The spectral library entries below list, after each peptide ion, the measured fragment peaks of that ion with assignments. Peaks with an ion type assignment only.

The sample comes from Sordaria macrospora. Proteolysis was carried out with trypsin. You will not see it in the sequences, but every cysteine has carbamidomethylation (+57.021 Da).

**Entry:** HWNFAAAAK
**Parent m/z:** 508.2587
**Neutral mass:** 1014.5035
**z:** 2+
84.081: 20 [immonium K-NH3]; 110.072: 100 [immonium H]; 120.081: 6 [immonium F]; 129.102: 30 [y1-H2O];
130.086: 19 [y1-NH3]; 147.112: 31 [y1]; 159.091: 10 [immonium W]; 200.139: 6 [y2-H2O];
201.123: 3 [y2-NH3]; 218.150: 20 [y2]; 262.118: 4 [int(NF)]; 289.187: 11 [y3];
296.150: 29 [a2]; 301.129: 3 [int(WN)]; 324.145: 30 [b2]; 328.649: 3 [b5^2];
333.155: 5 [int(NFA)]; 360.225: 9 [y4]; 364.167: 6 [b6^2]; 404.193: 6 [int(NFAA)];
420.176: 6 [b3-H2O]; 431.260: 6 [y5]; 448.195: 2 [int(WNF)]; 578.332: 7 [y6];
585.255: 7 [b4]; 656.292: 11 [b5]; 692.373: 24 [y7]; 699.334: 2 [a6];
727.328: 18 [b6]; 770.376: 2 [a7]; 798.365: 14 [b7]; 878.449: 22 [y8]
Confidence in the match: 0.99

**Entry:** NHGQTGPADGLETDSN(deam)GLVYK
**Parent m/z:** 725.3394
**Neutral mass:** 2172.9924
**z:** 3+
217.083: 4 [int(TD)]; 235.082: 4 [b2-NH3]; 243.133: 2 [int(LE)]; 252.109: 12 [b2];
284.123: 6 [int(PAD)]; 286.140: 4 [int(DGL)]; 292.165: 2 [y2-H2O]; 309.130: 2 [b3];
310.175: 36 [y2]; 341.145: 8 [int(GPAD)]; 373.173: 2 [b8-H2O^2]; 409.245: 15 [y3];
437.187: 12 [b4]; 454.228: 2 [int(PADGL)]; 459.196: 2 [b10-H2O^2]; 520.223: 2 [b5-H2O];
538.238: 6 [b5]; 577.247: 9 [b6-H2O]; 578.236: 4 [b6-NH3]; 579.351: 22 [y5];
595.259: 37 [b6]; 688.305: 2 [b14-H2O^2]; 694.378: 24 [y6]; 746.328: 2 [b8-NH3];
763.352: 19 [b8]; 781.411: 45 [y7]; 878.382: 17 [b9]; 896.436: 32 [y8];
917.392: 2 [b10-H2O]; 918.372: 10 [b10-NH3]; 935.397: 100 [b10]; 979.471: 3 [y9-H2O];
980.462: 3 [y9-NH3]; 997.484: 64 [y9]; 1021.484: 2 [y20-H2O^2]; 1030.458: 2 [b11-H2O];
1031.453: 8 [b11-NH3]; 1048.470: 25 [b11]; 1108.510: 18 [y10-H2O]; 1126.523: 31 [y10];
1160.496: 2 [b12-NH3]; 1177.515: 9 [b12]; 1279.608: 2 [y12-NH3]; 1296.620: 2 [y12]
Confidence in the match: 0.99

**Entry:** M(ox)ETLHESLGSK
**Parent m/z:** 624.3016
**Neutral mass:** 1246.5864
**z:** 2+
86.095: 27 [immonium L/I]; 102.055: 3 [immonium E]; 110.071: 38 [immonium H]; 129.102: 48 [y1-H2O];
130.086: 19 [y1-NH3]; 147.113: 29 [y1]; 213.087: 12 [b2-CH4SO]; 216.135: 5 [y2-H2O];
234.145: 17 [y2]; 249.089: 19 [a2]; 259.074: 5 [b2-H2O]; 267.110: 4 [int(HE)];
277.086: 30 [b2]; 291.166: 21 [y3]; 314.135: 5 [b3-CH4SO]; 360.123: 21 [b3-H2O];
378.132: 18 [b3]; 379.195: 19 [y7^2]; 404.249: 6 [y4]; 435.731: 4 [y8^2];
473.202: 4 [b4-H2O]; 477.258: 6 [y9-H2O^2]; 486.260: 17 [y9^2]; 491.284: 22 [y5];
592.301: 100 [prec-CH4SO^2]; 620.325: 38 [y6]; 628.274: 4 [b5]; 739.372: 6 [y7-H2O];
757.386: 82 [y7]; 870.472: 34 [y8]; 939.429: 4 [b8-H2O]; 971.514: 49 [y9];
1037.490: 5 [b10-CH4SO]; 1100.543: 8 [y10]
Confidence in the match: 0.99